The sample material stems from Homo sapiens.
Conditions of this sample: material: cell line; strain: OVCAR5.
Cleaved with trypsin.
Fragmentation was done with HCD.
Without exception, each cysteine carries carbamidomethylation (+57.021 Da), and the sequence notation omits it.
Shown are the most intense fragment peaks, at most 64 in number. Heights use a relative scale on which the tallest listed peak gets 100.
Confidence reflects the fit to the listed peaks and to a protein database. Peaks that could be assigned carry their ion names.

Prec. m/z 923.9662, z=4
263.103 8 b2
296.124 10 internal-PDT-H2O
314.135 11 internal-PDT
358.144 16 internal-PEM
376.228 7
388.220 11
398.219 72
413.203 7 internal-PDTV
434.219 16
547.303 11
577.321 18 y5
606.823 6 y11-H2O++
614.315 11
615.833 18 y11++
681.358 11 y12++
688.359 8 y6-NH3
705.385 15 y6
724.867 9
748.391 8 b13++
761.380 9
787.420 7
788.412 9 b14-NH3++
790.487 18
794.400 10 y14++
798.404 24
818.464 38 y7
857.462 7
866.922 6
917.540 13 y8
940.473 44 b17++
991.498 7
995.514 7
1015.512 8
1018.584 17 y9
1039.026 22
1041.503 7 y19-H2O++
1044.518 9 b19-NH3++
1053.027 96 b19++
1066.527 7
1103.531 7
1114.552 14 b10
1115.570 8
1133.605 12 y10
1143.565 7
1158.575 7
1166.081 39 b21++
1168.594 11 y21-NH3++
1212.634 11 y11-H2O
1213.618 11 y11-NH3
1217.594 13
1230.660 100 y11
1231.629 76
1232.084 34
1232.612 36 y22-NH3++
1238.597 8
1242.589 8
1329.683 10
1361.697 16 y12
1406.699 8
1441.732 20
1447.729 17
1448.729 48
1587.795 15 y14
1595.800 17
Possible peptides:
* DFEPERVVAAPQRPGTEPQPEMPDTVLQSETLK with an M+1 precursor: good
PTMs: none
Bond coverage: 13 of 32
Source protein: Mitochondrial proton/calcium exchanger protein (LETM1, O95202)
Protein's organism: Homo sapiens
Residues whose order the peaks leave open: D1-F2, E3-A10, P11-R13, P14-E17, P18-Q19, P20-E21, S29-K33